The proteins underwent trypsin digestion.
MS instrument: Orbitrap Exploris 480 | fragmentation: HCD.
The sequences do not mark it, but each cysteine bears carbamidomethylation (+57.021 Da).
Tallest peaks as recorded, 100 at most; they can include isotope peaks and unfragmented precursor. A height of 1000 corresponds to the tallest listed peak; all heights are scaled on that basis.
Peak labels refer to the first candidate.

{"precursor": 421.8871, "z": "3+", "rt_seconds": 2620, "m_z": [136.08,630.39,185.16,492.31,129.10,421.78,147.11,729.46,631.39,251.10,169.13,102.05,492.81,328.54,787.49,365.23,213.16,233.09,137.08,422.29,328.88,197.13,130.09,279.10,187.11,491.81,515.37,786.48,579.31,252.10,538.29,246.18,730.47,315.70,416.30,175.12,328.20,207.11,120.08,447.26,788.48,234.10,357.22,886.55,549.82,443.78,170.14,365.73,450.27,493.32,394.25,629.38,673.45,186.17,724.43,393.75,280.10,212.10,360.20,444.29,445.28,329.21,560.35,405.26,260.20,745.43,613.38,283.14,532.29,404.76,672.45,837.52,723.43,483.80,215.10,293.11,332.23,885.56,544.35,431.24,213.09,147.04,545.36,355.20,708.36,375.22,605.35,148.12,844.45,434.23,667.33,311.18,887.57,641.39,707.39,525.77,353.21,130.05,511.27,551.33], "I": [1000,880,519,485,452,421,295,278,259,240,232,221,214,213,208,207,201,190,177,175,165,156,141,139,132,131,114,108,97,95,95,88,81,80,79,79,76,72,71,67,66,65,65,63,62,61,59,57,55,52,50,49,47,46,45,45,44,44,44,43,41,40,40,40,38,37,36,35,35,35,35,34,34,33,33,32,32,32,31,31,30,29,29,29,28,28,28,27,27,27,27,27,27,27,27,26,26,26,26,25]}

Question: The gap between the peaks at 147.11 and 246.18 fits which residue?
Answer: The spacing of 99.07 matches valine (V), whose residue mass is 99.07.

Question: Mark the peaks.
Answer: y1 +K at 147.11 | y2 +V at 246.18 | y3 +E at 375.22 | y4 +Y at 538.29 | y5 +E at 667.33 | y8(2+) +KPE at 511.27 | y1-H2O at 129.10 | y1-NH3 at 130.09 | y3-H2O at 357.22 | b3-H2O at 353.21 | b4-H2O at 450.27 | b5-H2O at 579.31 | b6-H2O at 708.36 | a1 at 102.05 | immonium Y at 136.08 | immonium Y+i at 137.08 | y1+i at 148.12

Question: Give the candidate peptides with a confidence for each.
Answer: ELKPEEYEVK
Confidence: 0.99

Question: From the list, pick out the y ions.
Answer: y1, y2, y3, y4, y5 and y8.

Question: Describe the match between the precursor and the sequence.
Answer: The calculated m/z is 421.8871, so the error is 0.0 ppm.

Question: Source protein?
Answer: NAD-dependent protein deacylase (cobB, Q8A3H9, Bacteroides thetaiotaomicron), residues 124 to 133; the same sequence is also encoded elsewhere (other genes: 3).